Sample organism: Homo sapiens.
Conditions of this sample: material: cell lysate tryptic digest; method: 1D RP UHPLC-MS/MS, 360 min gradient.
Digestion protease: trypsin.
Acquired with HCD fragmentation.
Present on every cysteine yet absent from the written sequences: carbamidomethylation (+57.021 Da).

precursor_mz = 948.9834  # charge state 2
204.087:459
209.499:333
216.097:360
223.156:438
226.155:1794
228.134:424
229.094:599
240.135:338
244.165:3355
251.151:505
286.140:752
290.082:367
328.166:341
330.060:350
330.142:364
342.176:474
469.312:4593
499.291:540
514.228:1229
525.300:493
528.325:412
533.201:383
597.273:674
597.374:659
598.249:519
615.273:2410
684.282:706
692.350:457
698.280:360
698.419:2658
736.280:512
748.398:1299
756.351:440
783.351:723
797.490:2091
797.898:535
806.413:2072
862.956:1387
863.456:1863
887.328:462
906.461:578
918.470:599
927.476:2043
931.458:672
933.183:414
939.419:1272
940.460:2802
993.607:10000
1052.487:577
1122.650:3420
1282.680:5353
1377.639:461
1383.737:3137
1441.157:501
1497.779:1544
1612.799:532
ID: [+43.0058]-ELNNTCEPVVTQPKPK [99%]
Calculated monoisotopic mass: 1895.9411 Da
Mass error: +5.9 ppm
Species: Homo sapiens
Neutral mass: 1895.952 Da
Labelled peaks:
204.087:459 n/a
209.499:333 n/a
216.097:360 internal-NT
223.156:438 n/a
226.155:1794 y2-18
228.134:424 internal-LN
229.094:599 internal-NN
240.135:338 n/a
244.165:3355 y2
251.151:505 n/a
286.140:752 b2
290.082:367 internal-CE
328.166:341 n/a
330.060:350 n/a
330.142:364 internal-NNT
342.176:474 internal-LNN
469.312:4593 y4
499.291:540 n/a
514.228:1229 b4
525.300:493 internal-PVVTQ
528.325:412 n/a
533.201:383 n/a
597.273:674 b5-18
597.374:659 y5
598.249:519 b5-17
615.273:2410 b5
684.282:706 n/a
692.350:457 n/a
698.280:360 n/a
698.419:2658 y6
736.280:512 n/a
748.398:1299 n/a
756.351:440 n/a
783.351:723 n/a
797.490:2091 y7
797.898:535 y14-17^2+
806.413:2072 y14^2+
862.956:1387 y15^2+
863.456:1863 y15^2+ M+1
887.328:462 b7-17
906.461:578 n/a
918.470:599 n/a
927.476:2043 n/a
931.458:672 n/a
933.183:414 n/a
939.419:1272 n/a
940.460:2802 parent-17^2+
993.607:10000 y9
1052.487:577 n/a
1122.650:3420 y10
1282.680:5353 y11
1377.639:461 n/a
1383.737:3137 y12
1441.157:501 n/a
1497.779:1544 y13
1612.799:532 n/a